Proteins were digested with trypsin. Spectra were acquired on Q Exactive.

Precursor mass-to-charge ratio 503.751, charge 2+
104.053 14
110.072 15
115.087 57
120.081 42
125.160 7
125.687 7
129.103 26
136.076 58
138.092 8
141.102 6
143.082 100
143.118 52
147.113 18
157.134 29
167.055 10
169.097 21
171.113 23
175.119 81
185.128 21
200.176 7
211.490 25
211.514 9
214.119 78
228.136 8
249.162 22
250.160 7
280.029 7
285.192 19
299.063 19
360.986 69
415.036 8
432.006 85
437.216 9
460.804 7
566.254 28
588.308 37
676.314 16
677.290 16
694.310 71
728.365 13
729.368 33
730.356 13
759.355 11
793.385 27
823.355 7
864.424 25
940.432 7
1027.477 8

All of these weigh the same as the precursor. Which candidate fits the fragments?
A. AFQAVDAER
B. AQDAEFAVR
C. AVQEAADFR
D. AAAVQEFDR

AAAVQEFDR, listed as D. Totals of matched b and y ions: 1 for A, 1 for B, 3 for C and 8 for D.

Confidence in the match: 99%
Fragment annotation:
115.09  a2
120.08  Imm-F
143.08  b2
143.12  internal AV-CO
171.11  internal AV
175.12  y1
214.12  b3
228.14  internal VQ
437.22  y3
566.25  y4
677.29  y5-NH3
694.31  y5
793.39  y6
864.42  y7